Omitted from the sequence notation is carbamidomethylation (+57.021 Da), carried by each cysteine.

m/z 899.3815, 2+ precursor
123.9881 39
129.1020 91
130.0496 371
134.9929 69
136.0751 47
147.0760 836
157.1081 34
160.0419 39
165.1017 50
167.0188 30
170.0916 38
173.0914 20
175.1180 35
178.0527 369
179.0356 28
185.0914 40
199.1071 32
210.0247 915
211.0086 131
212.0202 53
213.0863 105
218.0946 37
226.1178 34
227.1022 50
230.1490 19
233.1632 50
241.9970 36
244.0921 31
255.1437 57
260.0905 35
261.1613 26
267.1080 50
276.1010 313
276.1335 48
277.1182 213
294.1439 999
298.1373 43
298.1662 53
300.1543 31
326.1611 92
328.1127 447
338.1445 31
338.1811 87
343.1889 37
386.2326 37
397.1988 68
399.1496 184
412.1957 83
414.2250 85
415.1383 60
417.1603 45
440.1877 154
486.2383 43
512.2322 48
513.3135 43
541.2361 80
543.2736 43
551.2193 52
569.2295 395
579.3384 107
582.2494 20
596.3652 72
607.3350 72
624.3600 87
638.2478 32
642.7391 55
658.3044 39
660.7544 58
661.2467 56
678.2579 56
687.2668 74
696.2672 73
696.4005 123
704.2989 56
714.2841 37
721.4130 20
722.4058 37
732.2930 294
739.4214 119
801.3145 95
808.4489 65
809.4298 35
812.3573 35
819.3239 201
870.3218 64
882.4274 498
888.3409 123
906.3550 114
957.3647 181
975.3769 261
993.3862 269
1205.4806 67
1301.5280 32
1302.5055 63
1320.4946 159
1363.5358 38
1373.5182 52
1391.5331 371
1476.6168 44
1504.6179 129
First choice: SGSAHEYSSSPDDAIFQ (99%)
PTMs: none; Theoretical neutral mass: 1796.7489 Da; Precursor error: -0.3 ppm; Protein's organism: Homo sapiens; Measured neutral mass: 1796.748 Da; Order not fixed by the main ion series: S1-H5, P11-D13
Interpreted peaks: 130.0496 = y1-NH3+; 136.0751 = immonium Y; 147.0760 = y1+; 185.0914 = int SP; 213.0863 = int PD; 233.1632 = int IF-CO; 261.1613 = int IF; 267.1080 = int HE; 276.1335 = y2-H2O+; 277.1182 = y2-NH3+; 294.1439 = y2+; 300.1543 = int DAI; 328.1127 = int PDD; 338.1445 = int AHE; 399.1496 = int PDDA; 412.1957 = a5+; 440.1877 = b5+; 512.2322 = int PDDAI; 541.2361 = a6+; 551.2193 = b6-H2O+; 569.2295 = b6+; 660.7544 = b13++; 687.2668 = b14-H2O++; 696.2672 = b14++; 704.2989 = a7+; 714.2841 = b7-H2O+; 732.2930 = b7+; 801.3145 = b8-H2O+; 819.3239 = b8+; 888.3409 = b9-H2O+; 906.3550 = b9+; 975.3769 = b10-H2O+; 993.3862 = b10+; 1320.4946 = b13+; 1363.5358 = a14+; 1373.5182 = b14-H2O+; 1391.5331 = b14+; 1476.6168 = a15+; 1504.6179 = b15+

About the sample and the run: The analysed material came from Homo sapiens. Experimental condition: run type: pooled QC. Digest: trypsin. Peptides were fragmented with HCD and the spectra were recorded on Q Exactive Plus.